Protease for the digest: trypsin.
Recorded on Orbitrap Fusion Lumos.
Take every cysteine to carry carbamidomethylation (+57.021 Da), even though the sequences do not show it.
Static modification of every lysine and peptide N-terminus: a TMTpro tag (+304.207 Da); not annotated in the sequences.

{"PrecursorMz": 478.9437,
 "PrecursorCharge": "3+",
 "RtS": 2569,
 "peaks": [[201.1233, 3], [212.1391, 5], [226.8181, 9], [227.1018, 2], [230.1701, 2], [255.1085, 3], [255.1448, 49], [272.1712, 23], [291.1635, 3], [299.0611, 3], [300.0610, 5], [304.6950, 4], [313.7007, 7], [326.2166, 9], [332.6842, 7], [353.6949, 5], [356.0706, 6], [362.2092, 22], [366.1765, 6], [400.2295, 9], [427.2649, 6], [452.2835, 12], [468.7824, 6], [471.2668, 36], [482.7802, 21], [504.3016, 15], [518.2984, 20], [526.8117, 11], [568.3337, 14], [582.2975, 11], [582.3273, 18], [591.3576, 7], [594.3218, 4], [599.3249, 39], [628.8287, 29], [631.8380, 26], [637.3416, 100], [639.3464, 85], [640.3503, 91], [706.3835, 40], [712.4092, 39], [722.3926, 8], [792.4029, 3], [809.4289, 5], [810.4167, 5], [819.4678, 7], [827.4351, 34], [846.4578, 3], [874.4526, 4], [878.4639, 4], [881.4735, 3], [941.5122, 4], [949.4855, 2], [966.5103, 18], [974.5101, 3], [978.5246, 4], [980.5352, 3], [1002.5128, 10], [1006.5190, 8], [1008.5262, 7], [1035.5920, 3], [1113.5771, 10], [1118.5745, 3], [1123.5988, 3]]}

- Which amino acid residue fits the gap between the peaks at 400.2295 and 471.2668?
  Observed difference: 71.0373. Matching residue: alanine (A). Residue mass: 71.0371.

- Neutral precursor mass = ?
  It comes to 1433.809 Da, via (m/z − 1.00728) × 3.

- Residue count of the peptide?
  It has 9 residues.

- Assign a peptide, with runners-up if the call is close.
  FRDIQAQPR
Est. probability: 0.99

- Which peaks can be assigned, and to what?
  {"255.1448": "y2-NH3", "272.1712": "y2", "304.6950": "b2++", "353.6949": "b3-NH3++", "362.2092": "b3++", "400.2295": "y3", "452.2835": "b1", "471.2668": "y4", "482.7802": "b5++", "518.2984": "b6++", "582.2975": "y5-NH3", "582.3273": "b7++", "591.3576": "b2-NH3", "599.3249": "y5", "706.3835": "b3-NH3", "712.4092": "y6", "809.4289": "y7-H2O", "810.4167": "y7-NH3", "819.4678": "b4-NH3", "827.4351": "y7", "966.5103": "y8-NH3", "1035.5920": "b6"}

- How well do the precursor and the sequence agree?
  The error is +2.0 ppm, given a calculated m/z of 478.9427.